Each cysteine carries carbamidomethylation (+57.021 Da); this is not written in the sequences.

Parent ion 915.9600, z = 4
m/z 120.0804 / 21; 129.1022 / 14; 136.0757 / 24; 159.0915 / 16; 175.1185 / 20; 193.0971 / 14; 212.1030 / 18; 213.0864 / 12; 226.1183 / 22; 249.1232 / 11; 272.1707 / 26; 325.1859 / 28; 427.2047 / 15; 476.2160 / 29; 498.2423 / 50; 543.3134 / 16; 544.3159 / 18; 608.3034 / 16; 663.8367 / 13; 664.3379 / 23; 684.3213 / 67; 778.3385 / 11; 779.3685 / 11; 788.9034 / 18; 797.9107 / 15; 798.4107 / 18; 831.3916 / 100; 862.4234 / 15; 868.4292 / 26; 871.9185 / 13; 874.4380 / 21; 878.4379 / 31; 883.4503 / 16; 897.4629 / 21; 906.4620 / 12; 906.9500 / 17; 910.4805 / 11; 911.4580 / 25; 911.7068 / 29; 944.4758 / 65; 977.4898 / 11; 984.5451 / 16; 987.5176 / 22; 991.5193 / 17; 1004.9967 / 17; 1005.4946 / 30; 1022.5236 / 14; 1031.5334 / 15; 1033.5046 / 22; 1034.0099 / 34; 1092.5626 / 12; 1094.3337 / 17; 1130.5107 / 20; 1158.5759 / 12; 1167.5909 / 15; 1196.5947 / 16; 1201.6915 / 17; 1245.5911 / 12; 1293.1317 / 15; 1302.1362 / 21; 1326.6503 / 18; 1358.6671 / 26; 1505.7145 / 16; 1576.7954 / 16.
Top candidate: [Acetyl]-VTVEHPDKLEEKFPQVAATGDGPDIIFWAHDR selected as M+1
ID confidence: tentative
Alternative assignments: VTVEHPDKLEEK[Acetyl]FPQVAATGDGPDIIFWAHDR selected as M+1 - speculative; VTVEHPDK[Acetyl]LEEKFPQVAATGDGPDIIFWAHDR selected as M+1 - speculative
The doubt is over which residue is modified.
Protein: Maltose/maltodextrin-binding periplasmic protein (malE, P0AEX9)
Protein's organism: Escherichia coli
Measured neutral mass: 3659.811 Da (M+1 peak)
Peaks accounted for, taking the likeliest candidate: 120.0804 [immonium F]; 159.0915 [immonium W]; 175.1185 [y1]; 213.0864 [internal PD]; 226.1183 [internal PQ]; 325.1859 [internal PQV]; 427.2047 [y3]; 498.2423 [y4]; 608.3034 [b5]; 663.8367 [y11 2+]; 664.3379 [y11 2+ isotope]; 684.3213 [y5]; 788.9034 [b13-H2O 2+]; 797.9107 [b13 2+]; 798.4107 [b13 2+ isotope]; 831.3916 [y6]; 862.4234 [y16-H2O 2+]; 868.4292 [b24 3+]; 911.4580 [precursor-NH3 4+]; 911.7068 [precursor-NH3 4+ isotope]; 944.4758 [y7]; 1022.5236 [b18-NH3 2+]; 1033.5046 [y19 2+]; 1034.0099 [y19 2+ isotope]; 1158.5759 [b21-H2O 2+]; 1167.5909 [b21 2+]; 1293.1317 [b24-H2O 2+]; 1302.1362 [b24 2+]; 1326.6503 [y11]; 1358.6671 [b25 2+]; 1576.7954 [b13-H2O]

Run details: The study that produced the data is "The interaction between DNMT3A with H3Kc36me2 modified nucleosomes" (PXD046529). Derived from Homo sapiens. The protein sample was treated with trypsin for digestion. These spectra were measured on Orbitrap Fusion Lumos.